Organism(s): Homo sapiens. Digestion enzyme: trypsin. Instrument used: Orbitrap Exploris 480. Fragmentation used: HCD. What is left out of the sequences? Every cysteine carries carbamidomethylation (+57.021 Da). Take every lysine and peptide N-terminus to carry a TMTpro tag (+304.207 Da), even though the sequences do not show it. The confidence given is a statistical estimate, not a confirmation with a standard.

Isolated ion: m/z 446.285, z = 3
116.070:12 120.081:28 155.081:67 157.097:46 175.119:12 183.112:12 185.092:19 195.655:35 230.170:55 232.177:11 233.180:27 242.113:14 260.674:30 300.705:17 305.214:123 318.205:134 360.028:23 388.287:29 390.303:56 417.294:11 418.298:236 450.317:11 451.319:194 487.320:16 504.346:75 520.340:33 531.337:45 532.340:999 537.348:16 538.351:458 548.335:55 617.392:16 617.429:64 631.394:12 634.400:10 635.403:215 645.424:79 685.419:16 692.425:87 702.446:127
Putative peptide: LNIGPSK
Match probability: 99%
Mods: only the fixed ones | Calculated monoisotopic mass: 1335.8371 Da | Cleavages seen: 6 of 6 | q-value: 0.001 | From protein: Collagen alpha-3(VI) chain (COL6A3, P12111) | Protein's organism: Homo sapiens | Residues the ladder does not order: none
Peak annotations: internal-GP at 155.08 | internal-PS-CO at 157.10 | internal-PS at 185.09 | internal-GPS at 242.11 | y2-H2O++ at 260.67 | intact tag at 305.21 | y3++ at 318.21 | a1 at 390.30 | b1 at 418.30 | y1 at 451.32 | a2 at 504.35 | y2-H2O at 520.34 | b2 at 532.34 | y2 at 538.35 | y3-H2O at 617.39 | a3 at 617.43 | y3 at 635.40 | b3 at 645.42 | b4-NH3 at 685.42 | y4 at 692.43 | b4 at 702.45